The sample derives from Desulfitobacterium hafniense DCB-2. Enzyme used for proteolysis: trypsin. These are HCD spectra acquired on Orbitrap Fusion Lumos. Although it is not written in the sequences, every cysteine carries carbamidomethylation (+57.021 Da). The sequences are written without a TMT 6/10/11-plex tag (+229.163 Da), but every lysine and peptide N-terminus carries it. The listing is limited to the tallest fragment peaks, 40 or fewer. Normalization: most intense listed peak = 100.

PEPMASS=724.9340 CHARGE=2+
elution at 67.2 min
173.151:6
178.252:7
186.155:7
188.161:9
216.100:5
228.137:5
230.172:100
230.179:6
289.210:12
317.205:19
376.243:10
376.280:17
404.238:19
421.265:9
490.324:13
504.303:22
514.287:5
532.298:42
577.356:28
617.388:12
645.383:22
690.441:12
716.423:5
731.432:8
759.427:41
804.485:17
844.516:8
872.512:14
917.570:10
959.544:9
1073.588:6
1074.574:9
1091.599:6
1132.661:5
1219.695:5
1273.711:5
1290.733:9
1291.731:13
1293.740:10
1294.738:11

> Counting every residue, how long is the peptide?
It has 9 residues.

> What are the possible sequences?
SSQLNLSNK, probability 0.99

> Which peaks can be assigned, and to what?
230.172 [intact tag], 532.298 [b3], 759.427 [b5], 577.356 [y3], 504.303 [a3], 645.383 [b4], 404.238 [b2], 317.205 [b1], 376.280 [y1], 804.485 [y5], 872.512 [b6], 490.324 [y2], 289.210 [a1], 617.388 [a4], 690.441 [y4], 376.243 [a2], 917.570 [y6], 959.544 [b7], 844.516 [a6], 731.432 [a5], 1073.588 [b8], 514.287 [b3-H2O], 716.423 [precursor-NH3^2+], 216.100 [internal SQ], 1132.661 [y8], 228.137 [internal LN]

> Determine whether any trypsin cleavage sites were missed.
No missed cleavages.

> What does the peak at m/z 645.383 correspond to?
At m/z 645.383 the ion is b4, which denotes the first 4 residues (SSQL), charge 1+.